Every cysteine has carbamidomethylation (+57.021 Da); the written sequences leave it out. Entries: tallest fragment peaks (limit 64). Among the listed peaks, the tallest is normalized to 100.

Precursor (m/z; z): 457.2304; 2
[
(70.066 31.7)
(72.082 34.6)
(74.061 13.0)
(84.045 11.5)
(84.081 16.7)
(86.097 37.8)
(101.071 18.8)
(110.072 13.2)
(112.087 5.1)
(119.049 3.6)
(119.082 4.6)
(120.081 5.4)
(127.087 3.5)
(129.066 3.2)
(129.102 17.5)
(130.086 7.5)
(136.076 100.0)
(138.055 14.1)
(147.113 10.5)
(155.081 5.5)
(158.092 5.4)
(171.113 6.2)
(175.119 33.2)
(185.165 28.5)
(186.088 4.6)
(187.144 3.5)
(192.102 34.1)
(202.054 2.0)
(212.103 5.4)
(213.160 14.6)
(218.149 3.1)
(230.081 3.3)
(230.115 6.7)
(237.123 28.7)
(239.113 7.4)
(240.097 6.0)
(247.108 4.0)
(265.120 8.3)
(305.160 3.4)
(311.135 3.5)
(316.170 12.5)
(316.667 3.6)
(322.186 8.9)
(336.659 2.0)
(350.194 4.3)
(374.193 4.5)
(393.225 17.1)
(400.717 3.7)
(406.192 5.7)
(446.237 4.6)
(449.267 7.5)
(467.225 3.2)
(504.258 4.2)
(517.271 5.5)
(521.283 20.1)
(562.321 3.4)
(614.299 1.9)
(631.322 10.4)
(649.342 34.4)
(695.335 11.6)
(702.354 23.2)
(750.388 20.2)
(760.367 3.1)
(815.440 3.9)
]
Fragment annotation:
mz,ion
74.061,imm T
84.045,imm Q-NH3
101.071,imm Q
112.087,imm R-NH3
120.081,imm F
136.076,imm Y
158.092,y1-NH3+
175.119,y1+
237.123,a2+
247.108,b2-H2O+
265.120,b2+
305.160,y2-NH3+
322.186,y2+
393.225,y3+
504.258,y4-NH3+
521.283,y4+
649.342,y5+
750.388,y6+
Sequences that fit:
1) YTQQAFR	0.99
Elemental formula: C41H60N12O12 | Calculated monoisotopic mass: 912.4454 Da | Error: +1.0 ppm | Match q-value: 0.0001 | Protein's organism: Myxococcus xanthus
Likely also present: VLANAGVDR [z=2] - b2+ 213.160, y4+ 446.237, y5+ 517.271, y7+ 702.354, y8+ 815.440

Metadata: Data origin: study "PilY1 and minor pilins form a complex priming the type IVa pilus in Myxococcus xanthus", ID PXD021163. The sample originates from Myxococcus xanthus DK 1622. Cleavage enzyme: trypsin. The mass spectrometer used for acquisition was Q Exactive.